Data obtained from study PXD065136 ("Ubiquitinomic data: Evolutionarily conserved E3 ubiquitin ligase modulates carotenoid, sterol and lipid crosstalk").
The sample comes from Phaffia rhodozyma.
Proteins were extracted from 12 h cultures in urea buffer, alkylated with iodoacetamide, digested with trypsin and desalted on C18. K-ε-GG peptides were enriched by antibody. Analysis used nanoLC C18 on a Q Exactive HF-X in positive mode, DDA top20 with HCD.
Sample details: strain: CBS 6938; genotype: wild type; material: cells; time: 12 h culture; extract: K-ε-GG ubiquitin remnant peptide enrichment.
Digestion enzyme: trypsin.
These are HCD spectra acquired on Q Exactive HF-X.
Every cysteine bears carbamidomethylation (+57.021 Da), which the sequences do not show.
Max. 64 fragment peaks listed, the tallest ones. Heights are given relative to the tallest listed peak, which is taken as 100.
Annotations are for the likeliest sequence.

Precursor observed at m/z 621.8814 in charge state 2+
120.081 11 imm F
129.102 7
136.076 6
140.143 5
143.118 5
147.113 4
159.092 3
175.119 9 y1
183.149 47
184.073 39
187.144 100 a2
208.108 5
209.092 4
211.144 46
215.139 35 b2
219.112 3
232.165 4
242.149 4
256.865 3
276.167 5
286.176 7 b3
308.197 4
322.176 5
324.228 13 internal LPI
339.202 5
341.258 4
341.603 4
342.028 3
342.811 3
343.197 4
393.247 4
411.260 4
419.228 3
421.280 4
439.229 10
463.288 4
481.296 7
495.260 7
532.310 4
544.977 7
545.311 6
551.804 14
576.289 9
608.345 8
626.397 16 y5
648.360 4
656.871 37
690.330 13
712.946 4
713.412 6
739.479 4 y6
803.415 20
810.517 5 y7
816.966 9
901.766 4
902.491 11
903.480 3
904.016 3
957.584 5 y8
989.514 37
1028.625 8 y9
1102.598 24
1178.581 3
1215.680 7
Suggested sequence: TLAFALPILQR
P(correct): 98%
Modified residues: none
Chemical formula: C59H99N15O14
Error: -1.1 ppm
Bond coverage: 6 of 10
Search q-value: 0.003
Protein: Dead-domain-containing protein (A0A0F7SFA9)